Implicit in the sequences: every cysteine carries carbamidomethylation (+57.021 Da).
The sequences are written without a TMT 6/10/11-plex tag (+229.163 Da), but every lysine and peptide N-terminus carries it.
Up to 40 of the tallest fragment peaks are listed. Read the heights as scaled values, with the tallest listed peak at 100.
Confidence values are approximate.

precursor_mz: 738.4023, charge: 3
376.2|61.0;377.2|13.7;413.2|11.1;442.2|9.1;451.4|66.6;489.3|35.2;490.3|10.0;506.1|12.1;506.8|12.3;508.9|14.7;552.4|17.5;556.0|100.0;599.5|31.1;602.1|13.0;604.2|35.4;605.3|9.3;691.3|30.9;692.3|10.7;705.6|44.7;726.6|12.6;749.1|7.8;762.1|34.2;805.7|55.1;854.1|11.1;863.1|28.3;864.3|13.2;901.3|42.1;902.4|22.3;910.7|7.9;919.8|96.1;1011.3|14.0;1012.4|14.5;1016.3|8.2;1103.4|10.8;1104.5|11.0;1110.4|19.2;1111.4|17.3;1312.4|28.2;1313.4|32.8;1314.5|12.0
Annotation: y1 +K 376.2, y2 +L 489.3, y3 +D 604.2, y4 +S 691.3, y6 +PL 901.3, y6 2+ 451.4, y7 +D 1016.3, y7 2+ 508.9, y8 +S 1103.4, y8 2+ 552.4, b3 +CVL 602.1, b4 +F 749.1, b6 +DF 1011.3, b6 2+ 506.1, b7 +V 1110.4, b7 2+ 556.0, b8 2+ +S 599.5, b9 +D 1312.4, b10 2+ +P 705.6, b11 2+ +L 762.1, b12 2+ +S 805.7, b14 2+ +DL 919.8, y13 2+ or b13 2+ 863.1, y1 M+1 377.2, y2 M+1 490.3, y3 M+1 605.3, y4 M+1 692.3, y6 M+1 902.4
Candidate: CVLFDFVSDPLSDLK
Confidence in the match: 99%
Modifications: only the fixed ones
Chemical formula: C96[13C]8H163N19[15N]2O29S
Monoisotopic mass: 2212.1855 Da
Matched intensity: 84%
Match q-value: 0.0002
Neutral mass: 2212.185 Da
Order taken from the database: C1-L3, D5-F6

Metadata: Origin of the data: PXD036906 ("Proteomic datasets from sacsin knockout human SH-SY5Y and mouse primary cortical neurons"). The sample material stems from Mus musculus. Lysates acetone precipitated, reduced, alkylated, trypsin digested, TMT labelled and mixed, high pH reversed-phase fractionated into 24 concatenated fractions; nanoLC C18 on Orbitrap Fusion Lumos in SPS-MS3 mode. Enzyme: trypsin. The peptide ions were fragmented by CID. The fragment scans are low resolution (about ±0.5 m/z).